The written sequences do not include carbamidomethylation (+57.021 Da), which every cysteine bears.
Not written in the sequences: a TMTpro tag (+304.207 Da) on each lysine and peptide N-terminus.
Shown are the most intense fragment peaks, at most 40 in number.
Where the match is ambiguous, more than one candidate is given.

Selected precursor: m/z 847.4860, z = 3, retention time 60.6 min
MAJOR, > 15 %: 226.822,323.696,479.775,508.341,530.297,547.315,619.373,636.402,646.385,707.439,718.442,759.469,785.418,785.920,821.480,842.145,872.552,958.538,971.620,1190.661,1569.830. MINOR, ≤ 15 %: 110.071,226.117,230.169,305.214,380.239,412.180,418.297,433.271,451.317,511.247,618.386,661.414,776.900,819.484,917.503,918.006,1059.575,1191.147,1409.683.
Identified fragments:
y(1)	451.317
y(2)	508.341
y(3)	636.402
y(4)	707.439
y(5)	821.480
y(6)	958.538
y(6)^2	479.775
y(7)^2	530.297
y(12)	1569.830
y(12)^2	785.418
b(1)	433.271
b(2)	547.315
b(3)	646.385
b(4)	759.469
b(5)	872.552
b(6)	971.620
b(14)^2	917.503
y(3)-NH3	619.373
y(12)-NH3^2	776.900
a(3)	618.386
internal-PQ	226.117
internal-PQEG	412.180
internal-PQEGV	511.247
immonium H	110.071
cleaved tag	305.214
y(12)^2 iso1	785.920
b(14)^2 iso1	918.006
Suggested sequence: QNVLLVPQEGVTHNAQGK
Certainty: secure, 99%
Theoretical neutral mass: 2539.4368 Da
Explained intensity: 76%
Backbone bonds with an ion: 13 of 17
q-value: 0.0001
Precursor neutral mass: 2539.436 Da

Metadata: Digestion was done with trypsin. The instrument used was Orbitrap Fusion Lumos.